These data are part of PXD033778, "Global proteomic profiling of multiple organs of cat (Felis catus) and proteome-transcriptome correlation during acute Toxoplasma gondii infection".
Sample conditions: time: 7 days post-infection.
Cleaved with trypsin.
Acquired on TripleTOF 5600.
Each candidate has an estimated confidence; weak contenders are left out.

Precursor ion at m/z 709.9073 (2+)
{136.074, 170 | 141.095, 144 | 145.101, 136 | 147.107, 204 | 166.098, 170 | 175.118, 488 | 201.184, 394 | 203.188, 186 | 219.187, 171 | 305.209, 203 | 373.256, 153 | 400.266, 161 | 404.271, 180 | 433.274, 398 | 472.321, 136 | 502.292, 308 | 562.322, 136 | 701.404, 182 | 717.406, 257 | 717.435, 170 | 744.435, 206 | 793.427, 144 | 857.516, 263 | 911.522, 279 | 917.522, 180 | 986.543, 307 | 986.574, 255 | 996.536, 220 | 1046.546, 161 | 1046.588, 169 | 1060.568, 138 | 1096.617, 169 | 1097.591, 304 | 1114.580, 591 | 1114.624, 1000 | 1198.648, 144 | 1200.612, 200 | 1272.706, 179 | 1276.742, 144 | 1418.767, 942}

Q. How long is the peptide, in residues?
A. It contains 9 residues.

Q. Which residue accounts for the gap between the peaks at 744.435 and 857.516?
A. The peaks are 113.081 apart, matching leucine or isoleucine (L/I) with residue mass 113.084.

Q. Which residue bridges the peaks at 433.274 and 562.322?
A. The residue mass of glutamate (E) is 129.043, which matches the gap of 129.048.

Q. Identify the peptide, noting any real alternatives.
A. (itraq8)-QEILEEVVR, secure, 99%

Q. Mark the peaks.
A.
175.118  y1
373.256  y3
433.274  b1
502.292  y4
562.322  b2
701.404  precursor-NH3 2+
744.435  y6
857.516  y7
917.522  b5
986.543  y8
1046.588  b6

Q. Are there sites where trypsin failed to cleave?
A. No, none.